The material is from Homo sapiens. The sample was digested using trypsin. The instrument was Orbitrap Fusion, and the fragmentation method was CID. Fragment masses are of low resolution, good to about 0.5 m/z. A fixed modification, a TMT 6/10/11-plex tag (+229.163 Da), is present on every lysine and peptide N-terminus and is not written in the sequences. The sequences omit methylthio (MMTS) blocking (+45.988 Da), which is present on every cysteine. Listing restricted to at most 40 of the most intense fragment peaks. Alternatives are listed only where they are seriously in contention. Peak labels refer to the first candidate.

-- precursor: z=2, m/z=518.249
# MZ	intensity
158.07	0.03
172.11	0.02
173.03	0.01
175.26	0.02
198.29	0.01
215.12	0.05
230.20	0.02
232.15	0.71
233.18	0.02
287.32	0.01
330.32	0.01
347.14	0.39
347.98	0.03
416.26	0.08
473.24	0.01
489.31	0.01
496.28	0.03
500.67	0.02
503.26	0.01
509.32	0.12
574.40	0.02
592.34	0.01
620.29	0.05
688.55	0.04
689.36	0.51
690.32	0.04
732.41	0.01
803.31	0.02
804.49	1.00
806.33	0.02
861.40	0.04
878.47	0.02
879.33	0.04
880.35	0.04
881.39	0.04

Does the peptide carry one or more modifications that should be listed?
Nope.

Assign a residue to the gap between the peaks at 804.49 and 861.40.
A residue mass of 57.02, that of glycine (G), matches the observed gap of 56.91.

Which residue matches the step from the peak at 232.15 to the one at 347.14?
The distance between the peaks is 114.99, which fits the residue mass of aspartate (D), 115.03.

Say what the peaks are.
| m/z | ion |
|---|---|
| 175.26 | y1 +R |
| 232.15 | y2 +G |
| 347.14 | y3 +D |
| 620.29 | y6 +TGD |
| 416.26 | b2 +GE |
| 689.36 | b5 +TGD |
| 804.49 | b6 +D |
| 861.40 | b7 +G |
| 158.07 | y1-NH3 |
| 215.12 | y2-NH3 |
| 489.31 | a3 |
| 509.32 | precursor-H2O^2 |
| 690.32 | b5 13C |

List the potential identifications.
1) GETGDDGR - 99%

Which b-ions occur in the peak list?
b2, b5, b6 and b7.

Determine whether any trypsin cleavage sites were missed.
No missed sites.